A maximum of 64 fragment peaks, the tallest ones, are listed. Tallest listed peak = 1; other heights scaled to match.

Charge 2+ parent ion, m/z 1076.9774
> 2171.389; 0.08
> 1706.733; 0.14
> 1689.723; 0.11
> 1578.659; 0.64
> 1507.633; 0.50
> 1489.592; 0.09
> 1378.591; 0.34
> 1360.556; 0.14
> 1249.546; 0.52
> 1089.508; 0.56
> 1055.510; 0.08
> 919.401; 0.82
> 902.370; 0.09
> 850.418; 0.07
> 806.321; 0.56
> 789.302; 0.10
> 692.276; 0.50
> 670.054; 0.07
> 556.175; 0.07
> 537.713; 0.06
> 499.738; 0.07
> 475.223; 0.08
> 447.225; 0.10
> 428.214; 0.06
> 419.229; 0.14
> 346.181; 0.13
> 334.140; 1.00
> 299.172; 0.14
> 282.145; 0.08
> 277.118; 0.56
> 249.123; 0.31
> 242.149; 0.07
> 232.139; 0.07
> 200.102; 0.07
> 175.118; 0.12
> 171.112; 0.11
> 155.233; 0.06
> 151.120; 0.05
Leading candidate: FEGLQAEEC[+57.0215]GILNGC[+57.0215]ENGR
Conf.: high
Lower-ranked matches: -
Modified residues: carbamidomethylation on C9 and carbamidomethylation on C15
Chemical formula: C87H137N27O33S2
Calculated monoisotopic mass: 2151.9314 Da
Precursor mass error: +4.1 ppm
From protein: Latent-transforming growth factor beta-binding protein 2 (LTBP2, Q14767)
Annotated peaks:
171.112,int. GL
175.118,y1
200.102,int. QA
232.139,y2
242.149,int. LQ
249.123,a2
277.118,b2
299.172,int. GLQ
334.140,b3
346.181,y3
419.229,a4
428.214,int. EGLQ
447.225,b4
475.223,y4
692.276,y6
789.302,y7-NH3
806.321,y7
902.370,y8-NH3
919.401,y8
1089.508,y10
1249.546,y11
1360.556,y12-H2O
1378.591,y12
1489.592,y13-H2O
1507.633,y13
1578.659,y14
1689.723,y15-NH3
1706.733,y15

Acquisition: The sample was sourced from Homo sapiens. The sample: strain: primary adipose-derived stem cells; medium: StemPro E8 serum- and albumin-free medium; time: 24 h preconditioning; method: nanoUPLC C18 reversed phase, Q Exactive Plus, positive mode, label-free. The method of fragmentation was HCD.